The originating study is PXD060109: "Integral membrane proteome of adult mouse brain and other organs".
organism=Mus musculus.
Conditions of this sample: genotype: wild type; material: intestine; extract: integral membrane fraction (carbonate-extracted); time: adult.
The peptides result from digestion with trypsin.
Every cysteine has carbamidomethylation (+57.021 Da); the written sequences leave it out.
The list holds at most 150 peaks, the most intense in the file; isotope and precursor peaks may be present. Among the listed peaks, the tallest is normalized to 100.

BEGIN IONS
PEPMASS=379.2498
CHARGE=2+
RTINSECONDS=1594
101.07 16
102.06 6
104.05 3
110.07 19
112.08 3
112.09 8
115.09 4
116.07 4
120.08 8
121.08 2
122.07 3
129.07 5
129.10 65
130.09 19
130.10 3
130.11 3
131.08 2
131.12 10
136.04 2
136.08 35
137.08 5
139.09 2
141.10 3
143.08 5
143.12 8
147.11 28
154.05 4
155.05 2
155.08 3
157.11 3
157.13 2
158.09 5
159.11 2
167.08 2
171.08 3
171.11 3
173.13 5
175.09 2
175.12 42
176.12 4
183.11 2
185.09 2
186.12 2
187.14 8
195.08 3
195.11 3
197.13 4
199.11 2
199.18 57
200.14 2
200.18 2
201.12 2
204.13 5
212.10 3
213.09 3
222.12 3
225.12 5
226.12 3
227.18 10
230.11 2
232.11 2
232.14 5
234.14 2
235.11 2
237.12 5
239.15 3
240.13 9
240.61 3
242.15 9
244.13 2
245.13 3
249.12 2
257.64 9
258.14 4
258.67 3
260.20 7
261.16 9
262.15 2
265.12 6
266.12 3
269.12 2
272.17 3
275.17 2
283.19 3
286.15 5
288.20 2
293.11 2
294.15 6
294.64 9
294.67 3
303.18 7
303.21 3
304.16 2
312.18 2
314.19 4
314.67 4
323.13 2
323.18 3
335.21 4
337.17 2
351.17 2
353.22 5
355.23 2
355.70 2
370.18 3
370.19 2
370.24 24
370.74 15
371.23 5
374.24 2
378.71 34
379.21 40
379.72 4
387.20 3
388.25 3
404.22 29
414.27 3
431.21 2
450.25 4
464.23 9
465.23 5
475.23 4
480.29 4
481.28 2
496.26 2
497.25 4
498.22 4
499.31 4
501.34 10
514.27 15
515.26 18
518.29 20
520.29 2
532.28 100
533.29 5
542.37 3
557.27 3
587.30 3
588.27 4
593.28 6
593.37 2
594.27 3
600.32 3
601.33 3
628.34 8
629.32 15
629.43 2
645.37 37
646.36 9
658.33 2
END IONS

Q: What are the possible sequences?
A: QKIIAGK
Certainty: 98%
Runners-up: none close

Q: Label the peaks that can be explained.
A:
y1: 147.11
y2: 204.13
y3: 275.17
y4: 388.25
y5: 501.34
y6: 629.43
b3: 370.24
y1-H2O: 129.10
y1-NH3: 130.09
y2-H2O: 186.12
y3-NH3: 258.14
y4-NH3: 371.23
b2-H2O: 239.15
b2-NH3: 240.13
b3-NH3: 353.22
b6-H2O: 593.37
a1: 101.07
p-NH3++: 370.74
y1-H2O isotope: 130.11